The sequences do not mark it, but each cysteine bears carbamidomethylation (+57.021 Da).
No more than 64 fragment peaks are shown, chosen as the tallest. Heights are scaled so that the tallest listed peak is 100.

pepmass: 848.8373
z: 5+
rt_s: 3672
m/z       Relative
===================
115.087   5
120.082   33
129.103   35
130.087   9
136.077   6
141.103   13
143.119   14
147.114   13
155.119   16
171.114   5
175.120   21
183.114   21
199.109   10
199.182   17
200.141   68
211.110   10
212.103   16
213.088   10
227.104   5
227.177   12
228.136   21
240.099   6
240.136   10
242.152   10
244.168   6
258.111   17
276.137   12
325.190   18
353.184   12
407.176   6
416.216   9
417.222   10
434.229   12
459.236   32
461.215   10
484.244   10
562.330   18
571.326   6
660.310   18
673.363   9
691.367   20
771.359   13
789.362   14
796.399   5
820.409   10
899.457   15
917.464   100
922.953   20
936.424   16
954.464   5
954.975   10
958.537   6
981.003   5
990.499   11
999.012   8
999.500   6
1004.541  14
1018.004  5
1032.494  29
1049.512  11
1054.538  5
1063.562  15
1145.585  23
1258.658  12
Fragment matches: 120.08 (Imm-F); 129.10 (y1-H2O); 130.09 (y1-NH3); 136.08 (Imm-Y); 143.12 (internal IG-CO); 147.11 (y1); 171.11 (internal IG); 199.11 (internal PE-CO); 199.18 (internal IL-CO); 200.14 (a2); 211.11 (b2-NH3); 213.09 (internal DP); 227.10 (internal PE); 227.18 (internal IL); 228.14 (b2); 240.10 (internal QE-H2O); 242.15 (internal QI); 258.11 (internal QE); 276.14 (internal FQ); 407.18 (internal QMF); 416.22 (y4-H2O); 434.23 (y4); 459.24 (y8++); 484.24 (internal PEEK); 562.33 (y5); 673.36 (y6-H2O); 691.37 (y6); 820.41 (y7); 899.46 (y8-H2O); 917.46 (y8); 954.46 (b17++); 1018.00 (y17++); 1032.49 (y9); 1145.59 (y10); 1258.66 (y11)
Leading candidate: NIGGQIQEKVRYMSSTDAKVEQMFQILLDPEEKGTEK (confidence 0.90)
Precursor mass error: +7.3 ppm; Source protein: Protein unc-45 homolog A (UNC45A, Q9H3U1); Residues: 134-170; Observed mass: 4239.150 Da; Order taken from the database: N1-I2, G3-D17, A18-V20, E21-I26, G34-E36

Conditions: The sample was sourced from Homo sapiens. Protease: trypsin. Acquired with HCD fragmentation.